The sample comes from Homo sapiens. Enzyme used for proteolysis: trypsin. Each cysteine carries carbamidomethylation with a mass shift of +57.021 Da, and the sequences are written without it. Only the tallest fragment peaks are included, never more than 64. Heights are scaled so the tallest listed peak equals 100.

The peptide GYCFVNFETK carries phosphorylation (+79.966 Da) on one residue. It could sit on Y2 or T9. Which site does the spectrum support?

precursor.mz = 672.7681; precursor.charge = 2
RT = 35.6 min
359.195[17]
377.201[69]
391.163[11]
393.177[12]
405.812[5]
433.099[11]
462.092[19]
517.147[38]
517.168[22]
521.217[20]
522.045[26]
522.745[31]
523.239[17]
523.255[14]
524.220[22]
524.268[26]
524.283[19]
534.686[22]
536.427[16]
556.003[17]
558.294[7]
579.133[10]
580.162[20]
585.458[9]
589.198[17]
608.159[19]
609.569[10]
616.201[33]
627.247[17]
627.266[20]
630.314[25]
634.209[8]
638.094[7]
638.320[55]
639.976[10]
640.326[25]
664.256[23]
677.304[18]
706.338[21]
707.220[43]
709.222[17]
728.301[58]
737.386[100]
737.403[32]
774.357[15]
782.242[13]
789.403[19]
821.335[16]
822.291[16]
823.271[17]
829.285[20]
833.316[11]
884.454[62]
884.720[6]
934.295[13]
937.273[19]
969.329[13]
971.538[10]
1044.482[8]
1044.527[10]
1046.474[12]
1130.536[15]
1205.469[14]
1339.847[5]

Site assignment: Y2 (GY(+79.97)CFVNFETK). Looking at y3 at 377.201, y6 at 737.386 and y7 at 884.454, the match is with Y2, not with T9.

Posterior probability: 99%
Fragment annotation:
737.386  y6
377.201  y3
884.454  y7
638.320  y5
707.220  b5
522.745  y8(2+)
524.268  y4
664.256  precursor-NH3(2+)
521.217  internal-CFVN
580.162  a4
608.159  b4
359.195  y3-H2O
391.163  internal-NFE
433.099  a3
1044.482  y8